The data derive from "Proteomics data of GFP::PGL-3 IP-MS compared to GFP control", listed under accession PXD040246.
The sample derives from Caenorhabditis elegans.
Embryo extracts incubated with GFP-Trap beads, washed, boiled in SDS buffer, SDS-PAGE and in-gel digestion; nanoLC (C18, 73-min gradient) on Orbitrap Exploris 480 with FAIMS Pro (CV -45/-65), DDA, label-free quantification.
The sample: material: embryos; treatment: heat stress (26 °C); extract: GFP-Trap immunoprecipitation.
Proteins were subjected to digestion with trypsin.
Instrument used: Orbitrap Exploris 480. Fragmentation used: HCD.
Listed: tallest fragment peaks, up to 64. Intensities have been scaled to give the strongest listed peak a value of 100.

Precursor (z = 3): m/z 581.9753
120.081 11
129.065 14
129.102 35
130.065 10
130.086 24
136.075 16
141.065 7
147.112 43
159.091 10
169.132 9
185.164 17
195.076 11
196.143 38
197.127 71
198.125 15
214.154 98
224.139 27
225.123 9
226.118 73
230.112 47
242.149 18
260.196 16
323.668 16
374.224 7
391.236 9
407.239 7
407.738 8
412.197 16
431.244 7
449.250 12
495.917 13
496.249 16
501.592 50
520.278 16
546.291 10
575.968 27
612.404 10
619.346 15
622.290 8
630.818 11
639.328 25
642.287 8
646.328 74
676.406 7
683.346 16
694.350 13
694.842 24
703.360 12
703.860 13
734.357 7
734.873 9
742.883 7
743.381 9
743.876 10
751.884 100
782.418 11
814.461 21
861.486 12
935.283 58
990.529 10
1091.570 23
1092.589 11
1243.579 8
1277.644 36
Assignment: QLPQWTENKVEMIK (0.99)
Modifications: none
Formula: C78H126N20O23S
Explained intensity: 61%
Bond coverage: 12 of 13
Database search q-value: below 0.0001
Source protein: Vitellogenin-6 (vit-6, P18948)
Position in protein: 338-351
Taxon: Caenorhabditis elegans
Order not shown by the fragments: Q1-L2
Ion assignments: y_1-H2O 129.10; y_1-NH3 130.09; y_1 147.11; Imm-W 159.09; internal PQ-CO 198.13; a_2 214.15; b_2-H2O 224.14; b_2-NH3 225.12; internal PQ 226.12; b_2 242.15; y_2 260.20; y_6++ 374.22; y_3 391.24; internal PQW 412.20; y_7++ 431.24; b_4-H2O 449.25; y_12+++ 501.59; y_4 520.28; y_9++ 546.29; parent-H2O+++ 575.97; y_5 619.35; y_10-NH3++ 630.82; y_10++ 639.33; internal PQWTE 642.29; y_11-H2O++ 694.35; y_11-NH3++ 694.84; y_11++ 703.36; y_11++ iso1 703.86; y_12-H2O++ 742.88; y_12-H2O++ iso1 743.38; y_12-H2O++ iso2 743.88; y_12++ 751.88; y_7 861.49; y_8 990.53; y_9 1091.57; y_10 1277.64